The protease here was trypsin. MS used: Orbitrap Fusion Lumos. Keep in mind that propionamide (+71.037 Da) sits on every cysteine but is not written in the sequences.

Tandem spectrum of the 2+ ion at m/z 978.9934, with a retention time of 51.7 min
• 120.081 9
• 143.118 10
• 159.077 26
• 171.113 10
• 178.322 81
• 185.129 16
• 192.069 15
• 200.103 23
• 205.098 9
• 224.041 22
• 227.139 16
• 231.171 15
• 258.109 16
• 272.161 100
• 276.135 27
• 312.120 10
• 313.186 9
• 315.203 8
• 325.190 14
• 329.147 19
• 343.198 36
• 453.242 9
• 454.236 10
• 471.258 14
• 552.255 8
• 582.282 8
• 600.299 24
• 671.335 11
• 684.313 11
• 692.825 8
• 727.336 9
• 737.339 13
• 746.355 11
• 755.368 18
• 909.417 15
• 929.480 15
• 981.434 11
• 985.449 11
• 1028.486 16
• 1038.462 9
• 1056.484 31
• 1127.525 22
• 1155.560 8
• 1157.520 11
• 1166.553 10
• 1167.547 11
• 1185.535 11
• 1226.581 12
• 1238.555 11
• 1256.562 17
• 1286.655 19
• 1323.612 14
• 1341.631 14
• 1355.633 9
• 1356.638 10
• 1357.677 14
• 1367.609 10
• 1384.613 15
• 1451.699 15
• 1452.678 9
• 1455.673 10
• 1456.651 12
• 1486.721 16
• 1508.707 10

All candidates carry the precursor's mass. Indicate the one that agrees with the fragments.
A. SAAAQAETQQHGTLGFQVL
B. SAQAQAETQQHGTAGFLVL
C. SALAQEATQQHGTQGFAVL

C - SALAQEATQQHGTQGFAVL.

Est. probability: 99%
Marked peaks:
* 231.17 = y2 +VL
* 929.48 = y9
* 1286.66 = y12 +TQQ
* 1357.68 = y13 +A
* 1486.72 = y14 +E
* 159.08 = b2 +SA
* 272.16 = b3 +L
* 343.20 = b4 +A
* 471.26 = b5 +Q
* 600.30 = b6 +E
* 671.34 = b7 +A
* 1028.49 = b10 +TQQ
* 1323.61 = b13 +HGT
* 1451.70 = b14 +Q
* 1508.71 = b15 +G
* 325.19 = b4-H2O
* 453.24 = b5-H2O
* 454.24 = b5-NH3
* 582.28 = b6-H2O
* 755.37 = b8-NH3
* 746.36 = b15-NH3^2+
* 315.20 = a4
* 143.12 = AV-CO internal
* 171.11 = AV internal
* 185.13 = AL internal
* 200.10 = AQ internal
* 205.10 = GF internal
* 258.11 = QE internal
* 276.14 = GFA internal
* 313.19 = LAQ internal
* 329.15 = AQE internal
* 120.08 = Imm-F